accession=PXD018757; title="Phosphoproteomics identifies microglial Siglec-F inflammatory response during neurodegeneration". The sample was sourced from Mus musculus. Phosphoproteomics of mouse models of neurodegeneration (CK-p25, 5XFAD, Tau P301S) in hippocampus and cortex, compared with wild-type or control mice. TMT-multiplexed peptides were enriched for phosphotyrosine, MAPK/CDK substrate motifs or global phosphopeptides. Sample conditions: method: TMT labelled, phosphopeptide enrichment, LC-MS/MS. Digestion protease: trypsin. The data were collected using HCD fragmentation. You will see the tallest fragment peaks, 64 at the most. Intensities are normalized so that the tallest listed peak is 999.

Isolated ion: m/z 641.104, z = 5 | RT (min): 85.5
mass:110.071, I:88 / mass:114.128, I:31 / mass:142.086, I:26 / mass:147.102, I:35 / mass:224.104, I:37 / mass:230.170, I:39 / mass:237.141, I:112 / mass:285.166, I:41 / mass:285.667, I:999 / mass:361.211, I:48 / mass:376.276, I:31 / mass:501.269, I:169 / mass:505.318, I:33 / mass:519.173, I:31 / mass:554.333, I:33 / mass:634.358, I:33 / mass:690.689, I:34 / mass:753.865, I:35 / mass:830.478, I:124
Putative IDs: {"(tmt)-MAS(ph)PPPSGPPSAAHTPFHQS(ph)PVEEK(tmt)": "moderate", "(tmt)-MAS(ph)PPPSGPPSAAHT(ph)PFHQSPVEEK(tmt)": "very low"}
Neutral mass: 3200.484 Da
Peak labels under the best match:
y1 +K(tmt)	376.28
y2 +E	505.32
y3 +E	634.36
y5 +PV	830.48
y10^2	753.87
b1 +(tmt)-M	361.21
b3-98	501.27
immonium H	110.07
intact tag	230.17